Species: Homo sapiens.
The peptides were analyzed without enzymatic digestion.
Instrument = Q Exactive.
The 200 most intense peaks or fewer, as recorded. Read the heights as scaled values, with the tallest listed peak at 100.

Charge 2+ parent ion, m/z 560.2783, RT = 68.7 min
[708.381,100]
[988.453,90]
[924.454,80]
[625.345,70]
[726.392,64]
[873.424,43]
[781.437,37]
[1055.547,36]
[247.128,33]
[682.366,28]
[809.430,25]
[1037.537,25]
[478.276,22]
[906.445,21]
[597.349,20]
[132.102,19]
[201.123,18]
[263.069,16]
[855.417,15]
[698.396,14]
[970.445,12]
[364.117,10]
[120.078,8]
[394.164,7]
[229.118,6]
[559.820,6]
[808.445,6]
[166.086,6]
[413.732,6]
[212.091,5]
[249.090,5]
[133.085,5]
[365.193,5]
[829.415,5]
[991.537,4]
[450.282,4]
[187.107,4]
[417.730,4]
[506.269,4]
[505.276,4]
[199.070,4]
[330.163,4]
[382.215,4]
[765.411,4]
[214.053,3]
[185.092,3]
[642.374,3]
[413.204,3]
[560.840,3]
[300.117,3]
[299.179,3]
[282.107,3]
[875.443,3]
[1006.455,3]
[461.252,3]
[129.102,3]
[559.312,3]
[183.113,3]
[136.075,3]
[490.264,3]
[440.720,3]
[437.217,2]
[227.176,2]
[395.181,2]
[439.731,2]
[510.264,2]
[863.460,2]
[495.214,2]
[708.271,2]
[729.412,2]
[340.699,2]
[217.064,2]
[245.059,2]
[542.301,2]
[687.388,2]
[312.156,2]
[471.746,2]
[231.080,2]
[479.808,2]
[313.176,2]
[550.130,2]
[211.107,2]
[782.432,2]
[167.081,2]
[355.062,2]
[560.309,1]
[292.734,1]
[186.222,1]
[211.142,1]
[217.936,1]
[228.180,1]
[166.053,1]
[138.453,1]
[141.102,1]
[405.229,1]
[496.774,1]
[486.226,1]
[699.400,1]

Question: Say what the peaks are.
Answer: 120.078 is F immonium; 132.102 is y1; 229.118 is y2-H2O; 231.080 is TM(+15.99)-H2O internal; 247.128 is y2; 249.090 is TM(+15.99) internal; 263.069 is M(+15.99)D internal; 313.176 is b5^2; 330.163 is y3-CH4SO; 364.117 is TM(+15.99)D internal; 365.193 is b3; 394.164 is y3; 437.217 is b7^2; 450.282 is a4; 461.252 is b4-NH3; 478.276 is b4; 495.214 is y4; 597.349 is a5; 625.345 is b5; 698.396 is a6; 699.400 is a6 13C; 708.381 is b6-H2O; 726.392 is b6; 809.430 is b7-CH4SO; 855.417 is b7-H2O; 873.424 is b7; 924.454 is b8-CH4SO; 970.445 is b8-H2O; 988.453 is b8

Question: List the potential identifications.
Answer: (-17.03)-QPRLFTM(+15.99)DL
Probability correct: 0.99

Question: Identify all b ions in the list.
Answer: b3, b4, b5, b6, b7 and b8.